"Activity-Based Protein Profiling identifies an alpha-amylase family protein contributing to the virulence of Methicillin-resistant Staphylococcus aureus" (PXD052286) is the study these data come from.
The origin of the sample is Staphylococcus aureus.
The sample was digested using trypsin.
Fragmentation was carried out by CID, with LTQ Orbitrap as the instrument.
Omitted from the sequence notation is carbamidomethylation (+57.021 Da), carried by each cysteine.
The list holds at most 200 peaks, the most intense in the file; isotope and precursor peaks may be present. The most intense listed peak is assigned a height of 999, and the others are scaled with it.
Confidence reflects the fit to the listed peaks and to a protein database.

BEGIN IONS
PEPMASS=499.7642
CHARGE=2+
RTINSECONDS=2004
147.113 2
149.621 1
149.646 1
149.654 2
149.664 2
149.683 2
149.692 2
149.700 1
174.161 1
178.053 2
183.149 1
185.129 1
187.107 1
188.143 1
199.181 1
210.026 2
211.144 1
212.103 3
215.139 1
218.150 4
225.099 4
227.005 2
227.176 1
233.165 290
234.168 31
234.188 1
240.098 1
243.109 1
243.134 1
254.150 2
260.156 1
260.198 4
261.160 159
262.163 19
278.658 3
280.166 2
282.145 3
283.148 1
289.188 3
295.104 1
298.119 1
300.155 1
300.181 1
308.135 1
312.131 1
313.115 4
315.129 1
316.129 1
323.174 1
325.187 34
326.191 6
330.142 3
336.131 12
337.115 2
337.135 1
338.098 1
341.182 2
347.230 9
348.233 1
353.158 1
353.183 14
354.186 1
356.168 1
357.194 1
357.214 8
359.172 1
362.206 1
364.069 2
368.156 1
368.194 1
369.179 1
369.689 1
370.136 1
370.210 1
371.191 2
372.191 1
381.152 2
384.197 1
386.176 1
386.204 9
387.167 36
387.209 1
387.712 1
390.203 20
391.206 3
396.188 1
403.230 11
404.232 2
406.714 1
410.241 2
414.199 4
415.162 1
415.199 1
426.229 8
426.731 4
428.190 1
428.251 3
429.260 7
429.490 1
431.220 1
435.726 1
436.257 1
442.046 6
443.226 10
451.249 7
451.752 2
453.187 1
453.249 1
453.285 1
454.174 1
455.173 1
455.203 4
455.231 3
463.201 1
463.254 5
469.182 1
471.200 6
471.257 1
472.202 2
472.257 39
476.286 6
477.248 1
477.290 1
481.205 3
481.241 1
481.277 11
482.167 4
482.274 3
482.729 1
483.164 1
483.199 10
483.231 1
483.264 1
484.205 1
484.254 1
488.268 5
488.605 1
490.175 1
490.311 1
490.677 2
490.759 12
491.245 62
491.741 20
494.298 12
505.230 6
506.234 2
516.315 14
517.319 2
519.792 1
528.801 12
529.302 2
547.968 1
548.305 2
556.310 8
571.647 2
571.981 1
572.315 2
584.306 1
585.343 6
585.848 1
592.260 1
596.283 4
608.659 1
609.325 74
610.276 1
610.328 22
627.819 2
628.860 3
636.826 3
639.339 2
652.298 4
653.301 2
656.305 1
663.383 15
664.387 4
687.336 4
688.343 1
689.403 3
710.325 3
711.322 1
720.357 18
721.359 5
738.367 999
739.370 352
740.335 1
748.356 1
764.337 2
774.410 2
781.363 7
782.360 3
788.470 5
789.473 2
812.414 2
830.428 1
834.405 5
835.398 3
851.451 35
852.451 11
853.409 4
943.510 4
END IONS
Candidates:
  FIEDFSIK, almost certain
Elemental formula: C48H71N9O14; Theoretical neutral mass: 997.5120 Da; Bonds covered: 7 of 7; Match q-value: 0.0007; From protein: Inosine-5'-monophosphate dehydrogenase (guaB, P65169); Protein positions: 145-152; Species: Staphylococcus aureus; Observed mass: 997.514 Da; Residues the ladder does not order: none
Peak identities:
147.113  y1
215.139  internal IE-28
233.165  a2
234.168  a2 iso1
243.134  internal IE
260.198  y2
261.160  b2
262.163  b2 iso1
347.230  y3
348.233  y3 iso1
362.206  a3
369.689  y6^2
390.203  b3
391.206  b3 iso1
426.229  y7^2
426.731  y7^2 iso1
476.286  y4-18
477.290  y4-18 iso1
490.759  precursor-18^2
494.298  y4
505.230  b4
506.234  b4 iso1
609.325  y5
610.328  y5 iso1
652.298  b5
653.301  b5 iso1
720.357  y6-18
721.359  y6-18 iso1
738.367  y6
739.370  y6 iso1
834.405  b7-18
851.451  y7
852.451  y7 iso1